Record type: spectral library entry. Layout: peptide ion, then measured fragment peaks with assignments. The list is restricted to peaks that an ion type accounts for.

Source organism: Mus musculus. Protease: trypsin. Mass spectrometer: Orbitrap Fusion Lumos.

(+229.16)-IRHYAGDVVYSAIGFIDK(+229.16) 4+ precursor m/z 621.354
120.081|0.45 (imm F)
136.076|0.23 (imm Y)
171.113|0.02 (int IG)
177.103|0.07 (int GF-28)
205.098|0.03 (int GF)
230.171|0.26 (tag ion)
233.093|0.06 (int YS-18)
251.103|0.02 (int YS)
315.260|0.04 (a1)
343.255|0.07 (b1)
376.277|0.46 (y1)
491.304|0.55 (y2)
513.273|0.07 (b7-17^2)
521.786|1.00 (b7^2)
571.320|0.65 (b8^2)
604.388|0.24 (y3)
702.387|0.16 (b10^2)
736.897|0.38 (b11-18^2)
737.398|0.42 (b11-18^2+i)
745.902|0.14 (b11^2)
751.457|0.08 (y4)
772.415|0.10 (b12-18^2)
772.917|0.11 (b12-18^2+i)
781.419|0.05 (b12^2)
781.922|0.07 (b12^2+i)
808.478|0.24 (y5)
1042.563|0.13 (b7)
1141.631|0.08 (b8)
1212.705|0.04 (a9)
1225.658|0.02 (y9-17)
1240.699|0.05 (b9)
Confidence: 99%

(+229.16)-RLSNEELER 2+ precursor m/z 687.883
158.093|0.18 (y1-17)
175.119|1.00 (y1)
230.170|0.40 (tag ion)
287.135|0.11 (y2-17)
304.162|0.46 (y2)
386.273|0.08 (b1)
415.240|0.29 (b5^2)
536.304|0.09 (b7^2)
546.289|0.38 (y4)
679.368|0.39 (precursor-17^2)
812.447|0.29 (b5-17)
829.473|0.31 (b5)
1071.598|0.08 (b7)
1200.635|0.08 (b8)
Confidence: 90%

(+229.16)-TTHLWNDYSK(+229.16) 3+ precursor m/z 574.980
136.076|0.18 (imm Y)
159.092|0.70 (imm W)
230.171|0.97 (tag ion)
285.166|0.42 (b3^2)
331.219|0.14 (b1)
341.709|0.07 (b4^2)
376.276|0.78 (y1)
414.256|0.08 (b2-18)
432.266|0.61 (b2)
463.308|0.54 (y2)
491.771|0.07 (b6^2)
540.770|0.05 (b7-17^2)
541.330|0.28 (a3)
549.283|0.06 (b7^2)
551.315|0.09 (b3-18)
569.325|1.00 (b3)
626.372|0.37 (y3)
654.414|0.09 (a4)
682.410|0.26 (b4)
741.399|0.22 (y4)
838.416|0.07 (y5-17)
855.442|0.32 (y5)
1041.521|0.10 (y6)
Confidence: 99%